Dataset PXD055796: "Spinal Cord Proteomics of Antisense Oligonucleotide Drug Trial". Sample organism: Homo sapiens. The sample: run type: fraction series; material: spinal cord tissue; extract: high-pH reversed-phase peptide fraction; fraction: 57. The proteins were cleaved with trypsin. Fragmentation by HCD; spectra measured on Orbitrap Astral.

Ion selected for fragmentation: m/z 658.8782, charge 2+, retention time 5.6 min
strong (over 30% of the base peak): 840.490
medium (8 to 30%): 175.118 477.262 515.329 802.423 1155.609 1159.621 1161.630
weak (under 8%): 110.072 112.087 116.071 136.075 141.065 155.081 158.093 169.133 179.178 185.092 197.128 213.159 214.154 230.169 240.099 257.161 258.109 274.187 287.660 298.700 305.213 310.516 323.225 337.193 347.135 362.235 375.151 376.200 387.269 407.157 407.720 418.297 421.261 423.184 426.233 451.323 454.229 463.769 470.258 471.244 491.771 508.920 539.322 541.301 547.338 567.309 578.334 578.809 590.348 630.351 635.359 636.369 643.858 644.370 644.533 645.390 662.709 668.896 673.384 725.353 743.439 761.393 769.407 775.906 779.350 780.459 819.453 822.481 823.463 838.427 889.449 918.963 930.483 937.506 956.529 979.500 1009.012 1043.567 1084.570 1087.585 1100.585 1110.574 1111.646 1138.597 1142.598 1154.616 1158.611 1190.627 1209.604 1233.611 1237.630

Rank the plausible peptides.
(tmtpro)-GDPVEQLVR [0.99]

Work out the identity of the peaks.
| m/z | ion |
|---|---|
| 175.118 | y1 +R |
| 274.187 | y2 +V |
| 387.269 | y3 +L |
| 515.329 | y4 +Q |
| 644.370 | y5 +E |
| 743.439 | y6 +V |
| 840.490 | y7 +P |
| 362.235 | b1 +(tmtpro)-G |
| 477.262 | b2 +D |
| 673.384 | b4 +PV |
| 802.423 | b5 +E |
| 930.483 | b6 +Q |
| 1043.567 | b7 +L |
| 158.093 | y1-NH3 |
| 257.161 | y2-NH3 |
| 822.481 | y7-H2O |
| 823.463 | y7-NH3 |
| 937.506 | y8-H2O |
| 645.390 | a4 |
| 169.133 | int PV-CO |
| 197.128 | int PV |
| 213.159 | int LV |
| 240.099 | int EQ-H2O |
| 258.109 | int EQ |
| 454.229 | int PVEQ |
| 470.258 | int VEQL |
| 567.309 | int PVEQL |
| 112.087 | imm R-NH3 |
| 305.213 | whole tag |